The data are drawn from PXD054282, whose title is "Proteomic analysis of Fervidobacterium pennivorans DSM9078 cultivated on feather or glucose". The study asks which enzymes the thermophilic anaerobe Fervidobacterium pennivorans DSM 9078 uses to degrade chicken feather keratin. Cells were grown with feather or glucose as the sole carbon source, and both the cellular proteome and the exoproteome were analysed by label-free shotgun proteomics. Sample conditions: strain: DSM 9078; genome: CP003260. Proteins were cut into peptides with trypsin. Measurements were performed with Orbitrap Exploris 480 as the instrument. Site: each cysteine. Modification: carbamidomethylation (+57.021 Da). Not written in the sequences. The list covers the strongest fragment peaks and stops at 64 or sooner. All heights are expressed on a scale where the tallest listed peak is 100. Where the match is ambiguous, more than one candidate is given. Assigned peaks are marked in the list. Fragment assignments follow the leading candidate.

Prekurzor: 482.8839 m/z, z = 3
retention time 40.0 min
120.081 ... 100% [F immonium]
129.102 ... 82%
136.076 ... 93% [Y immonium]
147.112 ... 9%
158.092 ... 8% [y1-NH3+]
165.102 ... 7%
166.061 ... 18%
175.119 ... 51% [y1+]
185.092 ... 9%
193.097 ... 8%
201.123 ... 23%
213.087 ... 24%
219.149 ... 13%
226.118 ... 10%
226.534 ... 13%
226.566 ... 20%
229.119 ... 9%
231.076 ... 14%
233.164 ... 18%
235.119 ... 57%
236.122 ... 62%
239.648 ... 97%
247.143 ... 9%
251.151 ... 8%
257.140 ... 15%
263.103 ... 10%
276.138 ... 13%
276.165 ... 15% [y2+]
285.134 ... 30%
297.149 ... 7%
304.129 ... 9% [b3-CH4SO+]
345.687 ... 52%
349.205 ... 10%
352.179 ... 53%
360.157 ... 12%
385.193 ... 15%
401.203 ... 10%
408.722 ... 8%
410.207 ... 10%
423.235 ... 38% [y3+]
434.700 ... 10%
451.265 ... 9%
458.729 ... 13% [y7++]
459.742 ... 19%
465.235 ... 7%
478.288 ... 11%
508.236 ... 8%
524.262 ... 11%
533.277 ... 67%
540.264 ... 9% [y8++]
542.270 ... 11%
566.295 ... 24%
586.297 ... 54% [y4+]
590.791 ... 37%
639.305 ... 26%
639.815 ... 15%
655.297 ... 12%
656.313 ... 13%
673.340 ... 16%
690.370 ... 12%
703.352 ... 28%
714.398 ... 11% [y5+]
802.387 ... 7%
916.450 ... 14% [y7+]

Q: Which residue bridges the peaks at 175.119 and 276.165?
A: gap=101.046; residue=threonine (T); residue mass=101.048

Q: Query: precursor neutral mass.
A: The value is 1445.630 Da, the product of (m/z − 1.00728) and 3.

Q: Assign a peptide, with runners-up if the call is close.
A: M[Oxidation]GYYSDKYFTR
Confidence: high

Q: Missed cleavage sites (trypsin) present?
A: 1, after K7.